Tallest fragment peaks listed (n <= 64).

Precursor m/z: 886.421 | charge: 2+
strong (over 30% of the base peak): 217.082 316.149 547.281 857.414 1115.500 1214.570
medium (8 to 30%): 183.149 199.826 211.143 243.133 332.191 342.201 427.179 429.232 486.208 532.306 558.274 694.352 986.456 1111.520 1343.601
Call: TDVLEVEEYFSQGQK
Reliability: very strong
Mods: none; Molecular formula: C78H118N18O29; Theoretical neutral mass: 1770.8312 Da; Bonds covered: 10 of 14; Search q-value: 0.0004
Ions assigned:
b3	316.149
y5	547.281
y10	1214.570
b2	217.082
y7	857.414
y9	1115.500
y11	1343.601
internal LE	243.133
y3	332.191
b4	429.232
y8	986.456
y6	694.352
b5	558.274
internal VLE	342.201

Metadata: Sample conditions: organism: Trichodesmium; material: colonies of mixed morphology; setting: open ocean surface, subtropical Atlantic; extract: SDS protein extract, tryptic digest. Digest: trypsin. MS/MS acquired on Q Exactive HF.